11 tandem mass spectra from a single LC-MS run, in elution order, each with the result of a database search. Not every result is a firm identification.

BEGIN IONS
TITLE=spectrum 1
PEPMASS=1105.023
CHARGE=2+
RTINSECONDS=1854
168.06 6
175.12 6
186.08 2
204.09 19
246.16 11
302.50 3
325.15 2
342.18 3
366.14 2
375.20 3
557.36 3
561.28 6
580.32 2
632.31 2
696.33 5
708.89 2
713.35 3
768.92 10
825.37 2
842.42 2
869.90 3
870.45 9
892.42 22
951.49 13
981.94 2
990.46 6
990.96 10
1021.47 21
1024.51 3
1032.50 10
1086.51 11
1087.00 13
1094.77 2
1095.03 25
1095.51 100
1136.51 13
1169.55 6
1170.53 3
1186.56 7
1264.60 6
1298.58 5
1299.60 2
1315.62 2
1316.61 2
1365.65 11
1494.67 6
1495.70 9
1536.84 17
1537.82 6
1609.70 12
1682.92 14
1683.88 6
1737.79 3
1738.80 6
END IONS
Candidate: QVNQKDETKDEPYAWEAR at M+2
Confidence in the match: 0.99
Close rivals: none in contention
Monoisotopic mass: 2206.0291 Da | Bonds covered: 15 of 17 | Measured neutral mass: 2208.031 Da (M+2 peak) | Stretches of unproven order: Q1-V2, P12-Y13
Fragment assignments:
- 175.12: y1
- 246.16: y2
- 325.15: b3-17
- 342.18: b3
- 375.20: y3
- 561.28: y4
- 580.32: b5-18
- 632.31: y5
- 696.33: b6-17
- 713.35: b6
- 825.37: b7-17
- 892.42: y7
- 981.94: y16-17^2+
- 990.46: y16^2+
- 990.96: y16^2+ M+1
- 1021.47: y8
- 1095.03: parent-18^2+
- 1095.51: parent-17^2+
- 1136.51: y9
- 1169.55: b10-17
- 1186.56: b10
- 1264.60: y10
- 1298.58: b11-17
- 1315.62: b11
- 1316.61: b11 M+1
- 1365.65: y11
- 1494.67: y12
- 1609.70: y13
- 1737.79: y14
- 1738.80: y14 M+1

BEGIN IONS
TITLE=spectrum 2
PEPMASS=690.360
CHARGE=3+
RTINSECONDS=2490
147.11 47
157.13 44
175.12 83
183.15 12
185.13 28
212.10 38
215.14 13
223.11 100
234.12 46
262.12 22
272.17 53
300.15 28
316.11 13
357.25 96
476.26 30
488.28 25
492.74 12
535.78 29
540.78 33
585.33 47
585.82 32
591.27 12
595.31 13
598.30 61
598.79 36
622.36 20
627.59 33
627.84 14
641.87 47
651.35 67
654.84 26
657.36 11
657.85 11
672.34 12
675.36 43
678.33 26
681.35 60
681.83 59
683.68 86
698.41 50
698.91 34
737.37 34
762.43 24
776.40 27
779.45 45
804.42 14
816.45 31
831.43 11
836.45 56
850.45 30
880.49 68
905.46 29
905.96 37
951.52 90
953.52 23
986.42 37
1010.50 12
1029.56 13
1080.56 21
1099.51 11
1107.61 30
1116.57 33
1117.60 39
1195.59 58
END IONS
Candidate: QESGDRGVSSITLDKEAFK at M+2
Confidence in the match: 0.65
Close rivals: none in contention
Measured neutral mass: 2068.058 Da (M+2 peak)
Fragment assignments:
- 147.11: y1
- 476.26: y8^2+
- 622.36: y5
- 683.68: parent-18^3+
- 737.37: y6
- 850.45: y7
- 905.46: y17^2+
- 905.96: y17^2+ M+1
- 951.52: y8
- 986.42: b10-17
- 1099.51: b11-17

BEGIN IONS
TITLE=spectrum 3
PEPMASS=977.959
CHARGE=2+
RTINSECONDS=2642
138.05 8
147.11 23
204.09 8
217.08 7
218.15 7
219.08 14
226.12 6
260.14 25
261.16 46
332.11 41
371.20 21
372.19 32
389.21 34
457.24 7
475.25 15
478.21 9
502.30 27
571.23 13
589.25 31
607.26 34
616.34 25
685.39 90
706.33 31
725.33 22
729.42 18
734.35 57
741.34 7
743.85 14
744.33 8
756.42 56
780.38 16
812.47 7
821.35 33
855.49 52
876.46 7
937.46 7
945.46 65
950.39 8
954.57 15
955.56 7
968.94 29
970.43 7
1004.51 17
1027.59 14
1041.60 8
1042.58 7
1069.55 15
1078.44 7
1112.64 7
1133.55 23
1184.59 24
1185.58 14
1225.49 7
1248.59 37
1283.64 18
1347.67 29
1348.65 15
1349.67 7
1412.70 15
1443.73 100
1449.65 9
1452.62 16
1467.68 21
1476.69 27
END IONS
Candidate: MSMKEVDEQM(ox)LNIQNK at M+1
Confidence in the match: 0.99
Close rivals: none in contention
Monoisotopic mass: 1952.9006 Da | Bonds covered: 13 of 15 | Measured neutral mass: 1953.903 Da (M+1 peak) | Stretches of unproven order: M1-S2, M3-K4
Fragment assignments:
- 147.11: y1
- 219.08: b2
- 260.14: int(MK)
- 261.16: y2
- 332.11: b3-18
- 371.20: y3-18
- 372.19: y3-17
- 389.21: y3
- 478.21: b4
- 502.30: y4
- 589.25: b5-18
- 607.26: b5
- 616.34: y5
- 706.33: b6
- 729.42: y6
- 812.47: y7-64
- 821.35: b7
- 876.46: y7
- 945.46: parent-64^2+
- 950.39: b8
- 968.94: parent-17^2+
- 1004.51: y8
- 1078.44: b9
- 1133.55: y9
- 1184.59: y10-64
- 1225.49: b10
- 1248.59: y10
- 1347.67: y11
- 1412.70: y12-64
- 1452.62: b12
- 1476.69: y12

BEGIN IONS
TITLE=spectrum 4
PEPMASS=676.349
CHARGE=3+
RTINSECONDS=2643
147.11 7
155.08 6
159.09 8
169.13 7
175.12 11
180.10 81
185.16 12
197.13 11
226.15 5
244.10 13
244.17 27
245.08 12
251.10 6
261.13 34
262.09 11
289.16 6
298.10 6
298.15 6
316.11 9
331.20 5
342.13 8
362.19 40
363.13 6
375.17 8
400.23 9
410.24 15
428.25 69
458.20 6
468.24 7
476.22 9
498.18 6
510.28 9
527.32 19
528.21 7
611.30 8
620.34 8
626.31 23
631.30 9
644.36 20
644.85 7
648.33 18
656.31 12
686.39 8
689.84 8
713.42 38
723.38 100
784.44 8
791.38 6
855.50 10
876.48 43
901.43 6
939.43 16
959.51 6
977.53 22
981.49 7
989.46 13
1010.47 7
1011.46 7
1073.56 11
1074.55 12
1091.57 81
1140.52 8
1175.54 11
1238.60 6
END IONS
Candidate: KYENIPEDWKPPEPQR at M+1
Confidence in the match: 0.70
Close rivals: none in contention
Measured neutral mass: 2026.025 Da (M+1 peak)
Fragment assignments:
- 159.09: imm. W
- 175.12: y1
- 342.13: int(PED)
- 362.19: y6^2+
- 400.23: y3
- 528.21: int(PEDW)
- 620.34: a5
- 648.33: b5
- 656.31: int(PEDWK)
- 689.84: y11^2+
- 723.38: y6
- 989.46: b8
- 1175.54: b9

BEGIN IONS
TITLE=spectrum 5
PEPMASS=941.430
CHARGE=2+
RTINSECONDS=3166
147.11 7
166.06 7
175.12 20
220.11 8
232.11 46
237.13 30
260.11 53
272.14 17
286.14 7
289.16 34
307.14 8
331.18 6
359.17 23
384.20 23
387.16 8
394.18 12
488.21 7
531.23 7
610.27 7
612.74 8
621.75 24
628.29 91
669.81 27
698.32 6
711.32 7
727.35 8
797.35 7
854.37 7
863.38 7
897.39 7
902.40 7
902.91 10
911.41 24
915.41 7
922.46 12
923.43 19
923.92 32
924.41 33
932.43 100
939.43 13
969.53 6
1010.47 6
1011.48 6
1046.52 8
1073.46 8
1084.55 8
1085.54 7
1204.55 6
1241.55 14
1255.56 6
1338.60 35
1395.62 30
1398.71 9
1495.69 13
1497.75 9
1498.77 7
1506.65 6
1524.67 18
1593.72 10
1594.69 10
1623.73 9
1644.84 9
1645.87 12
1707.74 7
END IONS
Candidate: VLNAIEGHAPFQYDNR and a calcium ion in place of two protons (+37.947 Da), position not fixed by the fragments
Confidence in the match: 0.40
Close rivals: none in contention
Measured neutral mass: 1880.845 Da
Fragment assignments:
- 175.12: y1
- 272.14: y2-17
- 289.16: y2
- 387.16: y3-17
- 797.35: b14^2+
- 854.37: b15^2+
- 932.43: parent-18^2+
- 939.43: y7
- 1010.47: y8
- 1011.48: y8 M+1
- 1204.55: y10
- 1707.74: b15

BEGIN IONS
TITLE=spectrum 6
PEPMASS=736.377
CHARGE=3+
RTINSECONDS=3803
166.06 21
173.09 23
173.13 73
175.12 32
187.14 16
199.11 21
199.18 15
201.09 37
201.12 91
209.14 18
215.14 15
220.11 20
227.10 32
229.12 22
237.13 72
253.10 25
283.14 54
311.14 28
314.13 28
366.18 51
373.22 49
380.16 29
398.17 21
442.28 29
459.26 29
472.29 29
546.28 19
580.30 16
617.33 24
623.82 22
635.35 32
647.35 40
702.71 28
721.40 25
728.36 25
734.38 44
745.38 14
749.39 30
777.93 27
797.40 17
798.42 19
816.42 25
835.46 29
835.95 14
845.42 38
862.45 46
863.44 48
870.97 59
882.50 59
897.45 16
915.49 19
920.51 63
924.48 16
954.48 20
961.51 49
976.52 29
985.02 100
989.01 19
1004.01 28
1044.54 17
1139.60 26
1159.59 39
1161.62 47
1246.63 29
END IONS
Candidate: TVVNSINSLNVEVAQASPSQK with a sodium ion in place of a proton (+21.982 Da) (unlocalised)
Confidence in the match: 0.90
Close rivals: none in contention
Measured neutral mass: 2206.109 Da
Fragment assignments:
- 173.09: y3-17^2+
- 173.13: a2
- 201.12: b2
- 459.26: y4
- 546.28: y5
- 617.33: y6
- 728.36: y7-17
- 745.38: y7
- 797.40: y15^2+
- 798.42: y8-18
- 816.42: y8
- 845.42: y16-17^2+
- 897.45: y17^2+
- 915.49: y9
- 954.48: y18^2+
- 1004.01: y19^2+
- 1044.54: y20-18^2+

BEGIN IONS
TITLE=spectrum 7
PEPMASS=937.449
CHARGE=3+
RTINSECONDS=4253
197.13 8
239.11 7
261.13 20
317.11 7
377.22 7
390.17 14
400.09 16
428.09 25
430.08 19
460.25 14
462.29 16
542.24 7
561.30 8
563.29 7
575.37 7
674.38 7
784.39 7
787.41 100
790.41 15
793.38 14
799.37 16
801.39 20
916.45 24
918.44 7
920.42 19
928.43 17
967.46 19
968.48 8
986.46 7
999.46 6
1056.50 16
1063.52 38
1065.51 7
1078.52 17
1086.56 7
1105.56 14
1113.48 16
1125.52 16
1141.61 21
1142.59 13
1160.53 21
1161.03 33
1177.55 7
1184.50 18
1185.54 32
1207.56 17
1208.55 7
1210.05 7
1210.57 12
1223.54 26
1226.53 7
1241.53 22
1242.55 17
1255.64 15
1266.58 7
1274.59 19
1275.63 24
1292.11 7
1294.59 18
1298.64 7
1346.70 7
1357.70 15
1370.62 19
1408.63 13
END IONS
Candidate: LM(ox)EVASELEEYKYESAMDITPSTR at M+2
Confidence in the match: 0.90
Close rivals: none in contention
Monoisotopic mass: 2807.2881 Da | Bonds covered: 10 of 23 | Measured neutral mass: 2809.325 Da (M+2 peak) | Stretches of unproven order: L1-M2, A5-K12, S15-D18, S22-R24
Fragment assignments:
- 197.13: b2-64
- 261.13: b2
- 390.17: b3
- 460.25: y4
- 561.30: y5
- 674.38: y6
- 1078.52: y10
- 1160.53: y20^2+
- 1161.03: y20^2+ M+1
- 1207.56: y11
- 1210.05: y21^2+
- 1223.54: b21^2+
- 1274.59: y22^2+
- 1370.62: y12

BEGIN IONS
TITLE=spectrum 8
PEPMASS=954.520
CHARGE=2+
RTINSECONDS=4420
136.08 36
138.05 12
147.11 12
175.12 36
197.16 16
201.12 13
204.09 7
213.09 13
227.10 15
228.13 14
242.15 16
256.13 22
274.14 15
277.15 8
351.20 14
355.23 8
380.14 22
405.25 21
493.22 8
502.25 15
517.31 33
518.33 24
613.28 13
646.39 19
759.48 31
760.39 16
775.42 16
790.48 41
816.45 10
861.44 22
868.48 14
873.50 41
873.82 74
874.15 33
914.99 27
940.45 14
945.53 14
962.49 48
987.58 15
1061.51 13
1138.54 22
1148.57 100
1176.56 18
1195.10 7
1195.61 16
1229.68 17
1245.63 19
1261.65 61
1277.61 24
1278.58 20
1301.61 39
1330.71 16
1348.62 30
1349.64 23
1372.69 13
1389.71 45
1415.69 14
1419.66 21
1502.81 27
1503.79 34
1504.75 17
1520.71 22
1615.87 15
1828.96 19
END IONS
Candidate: KYIIQIWTTGADATIGR at M+1
Confidence in the match: 0.99
Close rivals: none in contention
Monoisotopic mass: 1906.0312 Da | Bonds covered: 10 of 16 | Measured neutral mass: 1907.025 Da (M+1 peak) | Stretches of unproven order: K1-Y2, G10-D12, A13-G16
Fragment assignments:
- 136.08: imm. Y
- 175.12: y1
- 355.23: int(IIQ)
- 405.25: b3
- 517.31: y5
- 518.33: b4
- 646.39: b5
- 759.48: b6
- 760.39: y8
- 861.44: y9
- 962.49: y10
- 1148.57: y11
- 1261.65: y12
- 1372.69: y13-17
- 1389.71: y13
- 1502.81: y14
- 1615.87: y15

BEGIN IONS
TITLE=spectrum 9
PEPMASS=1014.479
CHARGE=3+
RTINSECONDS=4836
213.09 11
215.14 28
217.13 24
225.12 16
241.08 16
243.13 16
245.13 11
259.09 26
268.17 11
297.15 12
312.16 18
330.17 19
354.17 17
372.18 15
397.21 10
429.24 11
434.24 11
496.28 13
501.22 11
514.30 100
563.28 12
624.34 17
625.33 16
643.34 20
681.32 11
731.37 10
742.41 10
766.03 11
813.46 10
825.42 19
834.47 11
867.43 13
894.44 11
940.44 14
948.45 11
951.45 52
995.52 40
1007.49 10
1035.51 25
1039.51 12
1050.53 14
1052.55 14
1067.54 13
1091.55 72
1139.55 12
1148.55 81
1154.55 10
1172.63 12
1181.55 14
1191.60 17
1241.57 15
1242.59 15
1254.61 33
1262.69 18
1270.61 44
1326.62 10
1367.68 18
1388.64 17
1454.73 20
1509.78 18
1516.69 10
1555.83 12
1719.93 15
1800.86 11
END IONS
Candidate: ELEEPFPEGPDGKVQFSDVDYVETWK at M+1
Confidence in the match: 0.99
Close rivals: none in contention
Monoisotopic mass: 3039.4026 Da | Bonds covered: 15 of 25 | Measured neutral mass: 3040.415 Da (M+1 peak) | Stretches of unproven order: E1-L2, P5-F6, P7-E8, G9-D11, G12-V14, Y21-V22, T24-K26
Fragment assignments:
- 215.14: a2
- 225.12: b2-18
- 243.13: b2
- 312.16: int(VET-18)
- 330.17: int(VET)
- 354.17: b3-18
- 372.18: b3
- 434.24: y3
- 501.22: b4
- 563.28: y4
- 625.33: int(PDGKVQ)
- 825.42: y6
- 940.44: y7
- 1035.51: y18^2+
- 1039.51: y8
- 1139.55: y20-18^2+
- 1148.55: y20^2+
- 1154.55: y9
- 1241.57: y10
- 1270.61: y22^2+
- 1326.62: y23-17^2+
- 1388.64: y11
- 1516.69: y12
- 1800.86: y15

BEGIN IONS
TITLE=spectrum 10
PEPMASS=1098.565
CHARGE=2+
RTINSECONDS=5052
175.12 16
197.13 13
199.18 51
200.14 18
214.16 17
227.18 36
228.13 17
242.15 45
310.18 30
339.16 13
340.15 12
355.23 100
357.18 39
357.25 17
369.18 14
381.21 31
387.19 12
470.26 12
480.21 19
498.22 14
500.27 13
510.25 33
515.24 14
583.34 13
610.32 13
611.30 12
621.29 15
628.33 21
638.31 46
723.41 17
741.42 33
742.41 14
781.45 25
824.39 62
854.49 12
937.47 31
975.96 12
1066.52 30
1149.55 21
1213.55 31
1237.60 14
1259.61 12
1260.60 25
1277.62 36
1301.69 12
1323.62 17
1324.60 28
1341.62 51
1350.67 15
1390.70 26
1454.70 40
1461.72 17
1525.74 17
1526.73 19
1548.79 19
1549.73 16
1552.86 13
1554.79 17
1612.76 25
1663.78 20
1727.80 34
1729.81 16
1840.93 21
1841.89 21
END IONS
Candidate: LIQLDSAIQM(ox)ELWQEAYK at M+1
Confidence in the match: 0.99
Close rivals: none in contention
Monoisotopic mass: 2194.0980 Da | Bonds covered: 15 of 17 | Measured neutral mass: 2195.115 Da (M+1 peak) | Stretches of unproven order: Y17-K18
Fragment assignments:
- 199.18: a2
- 214.16: int(IQ-28)
- 227.18: b2
- 242.15: int(IQ)
- 310.18: y2
- 355.23: b3
- 357.18: int(QLD)
- 381.21: y3
- 387.19: int(LDSA)
- 470.26: int(IQLD)
- 510.25: y4
- 621.29: y5-17
- 638.31: y5
- 723.41: b7-18
- 741.42: b7
- 824.39: y6
- 854.49: b8
- 937.47: y7
- 975.96: y16-18^2+
- 1066.52: y8
- 1149.55: y9-64
- 1213.55: y9
- 1277.62: y10-64
- 1324.60: y10-17
- 1341.62: y10
- 1390.70: y11-64
- 1454.70: y11
- 1525.74: y12
- 1526.73: y12 M+1
- 1612.76: y13
- 1663.78: y14-64
- 1727.80: y14

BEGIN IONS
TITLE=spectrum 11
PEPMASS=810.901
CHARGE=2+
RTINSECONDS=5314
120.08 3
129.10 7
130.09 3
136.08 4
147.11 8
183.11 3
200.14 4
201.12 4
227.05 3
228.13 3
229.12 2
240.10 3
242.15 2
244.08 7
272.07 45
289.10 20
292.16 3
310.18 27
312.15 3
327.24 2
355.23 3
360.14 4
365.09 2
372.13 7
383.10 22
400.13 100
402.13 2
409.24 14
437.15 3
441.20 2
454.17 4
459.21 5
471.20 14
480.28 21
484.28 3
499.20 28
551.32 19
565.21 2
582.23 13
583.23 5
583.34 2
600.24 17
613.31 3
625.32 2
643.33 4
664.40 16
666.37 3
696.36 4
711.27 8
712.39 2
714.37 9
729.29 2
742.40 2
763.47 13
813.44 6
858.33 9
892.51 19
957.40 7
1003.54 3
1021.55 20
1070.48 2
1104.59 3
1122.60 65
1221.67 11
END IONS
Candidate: C(cam)QQ(-nh3)VTEEVLAAVYK
Confidence in the match: 0.65
Close rivals: C(cam)Q(-nh3)QVTEEVLAAVYK, probability 0.05
Positional isomers that this scan does not fully resolve.
Measured neutral mass: 1619.787 Da
Fragment assignments, taking the likeliest candidate:
- 129.10: y1-18
- 130.09: y1-17
- 136.08: imm. Y
- 147.11: y1
- 183.11: int(VT-18)
- 201.12: int(VT)
- 229.12: int(EV)
- 240.10: int(QQ(-nh3))
- 242.15: int(AAV)
- 272.07: b2-17
- 289.10: b2
- 292.16: y2-18
- 310.18: y2
- 312.15: int(Q(-nh3)VT)
- 355.23: int(VLAA)
- 360.14: int(TEE)
- 372.13: a3
- 383.10: b3-17
- 400.13: b3
- 409.24: y3
- 459.21: int(VTEE)
- 471.20: a4
- 480.28: y4
- 499.20: b4
- 551.32: y5
- 582.23: b5-18
- 600.24: b5
- 664.40: y6
- 711.27: b6-18
- 729.29: b6
- 763.47: y7
- 858.33: b7
- 892.51: y8
- 957.40: b8
- 1003.54: y9-18
- 1021.55: y9
- 1070.48: b9
- 1104.59: y10-18
- 1122.60: y10
- 1221.67: y11

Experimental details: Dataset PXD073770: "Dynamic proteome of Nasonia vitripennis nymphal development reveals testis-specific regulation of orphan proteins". Species: Nasonia vitripennis. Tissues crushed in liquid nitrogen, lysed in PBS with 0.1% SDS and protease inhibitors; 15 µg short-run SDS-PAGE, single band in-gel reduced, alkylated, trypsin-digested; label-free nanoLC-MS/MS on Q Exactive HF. Protease for the digest: trypsin. For these measurements the instrument was Q Exactive HF.